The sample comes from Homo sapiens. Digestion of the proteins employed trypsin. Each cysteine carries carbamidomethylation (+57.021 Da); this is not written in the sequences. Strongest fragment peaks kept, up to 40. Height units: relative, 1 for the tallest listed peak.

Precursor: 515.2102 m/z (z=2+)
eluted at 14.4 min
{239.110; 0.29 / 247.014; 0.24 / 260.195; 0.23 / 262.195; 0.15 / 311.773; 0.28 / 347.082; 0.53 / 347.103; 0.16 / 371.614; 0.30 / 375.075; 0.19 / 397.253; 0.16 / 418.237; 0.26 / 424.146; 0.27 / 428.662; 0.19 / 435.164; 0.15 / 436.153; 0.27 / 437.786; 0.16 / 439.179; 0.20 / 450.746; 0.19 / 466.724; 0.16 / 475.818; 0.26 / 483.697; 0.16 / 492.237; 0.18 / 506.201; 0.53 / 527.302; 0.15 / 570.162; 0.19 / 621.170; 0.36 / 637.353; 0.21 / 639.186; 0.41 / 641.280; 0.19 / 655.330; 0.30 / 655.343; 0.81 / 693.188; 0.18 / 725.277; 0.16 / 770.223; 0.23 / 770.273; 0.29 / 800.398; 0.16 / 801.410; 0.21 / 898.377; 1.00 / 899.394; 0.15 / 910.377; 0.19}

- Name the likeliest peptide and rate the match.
  MY[+79.9663]EEHLK
Confidence: 98%
Other candidates: none

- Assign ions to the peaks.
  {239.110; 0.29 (none) / 247.014; 0.24 (none) / 260.195; 0.23 (y2) / 262.195; 0.15 (none) / 311.773; 0.28 (none) / 347.082; 0.53 (a2) / 347.103; 0.16 (none) / 371.614; 0.30 (none) / 375.075; 0.19 (b2) / 397.253; 0.16 (y3) / 418.237; 0.26 (none) / 424.146; 0.27 (none) / 428.662; 0.19 (none) / 435.164; 0.15 (none) / 436.153; 0.27 (none) / 437.786; 0.16 (none) / 439.179; 0.20 (none) / 450.746; 0.19 (none) / 466.724; 0.16 (none) / 475.818; 0.26 (none) / 483.697; 0.16 (none) / 492.237; 0.18 (none) / 506.201; 0.53 (precursor-H2O²⁺) / 527.302; 0.15 (none) / 570.162; 0.19 (none) / 621.170; 0.36 (none) / 637.353; 0.21 (none) / 639.186; 0.41 (none) / 641.280; 0.19 (none) / 655.330; 0.30 (none) / 655.343; 0.81 (y5) / 693.188; 0.18 (none) / 725.277; 0.16 (none) / 770.223; 0.23 (b5) / 770.273; 0.29 (none) / 800.398; 0.16 (none) / 801.410; 0.21 (none) / 898.377; 1.00 (y6) / 899.394; 0.15 (none) / 910.377; 0.19 (none)}